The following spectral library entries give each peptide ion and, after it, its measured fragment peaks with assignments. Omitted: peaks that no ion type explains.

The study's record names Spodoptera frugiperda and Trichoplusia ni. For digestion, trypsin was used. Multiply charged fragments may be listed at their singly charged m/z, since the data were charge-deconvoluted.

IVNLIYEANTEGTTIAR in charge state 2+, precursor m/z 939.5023
175.118	4	y1
185.165	5	a2
200.140	7	NL-CO internal
213.160	9	b2
214.118	4	VN internal
228.134	8	NL internal
246.156	3	y2
327.203	46	b3
341.219	9	NLI internal
412.292	10	a4
423.264	1	b4-NH3
440.287	19	b4
460.284	1	y4
525.379	1	a5
553.373	3	b5
618.358	12	y6
747.404	5	y7
848.447	5	y8
945.469	3	y9-NH3
962.484	15	y9
1016.501	1	y10-NH3
1033.524	28	y10
1144.564	4	y11-H2O
1162.572	30	y11
1307.631	5	y12-H2O
1308.607	9	y12-NH3
1325.635	100	y12
1421.703	2	y13-NH3
1438.716	34	y13
1551.815	7	y14
1665.846	4	y15
Confidence: 99%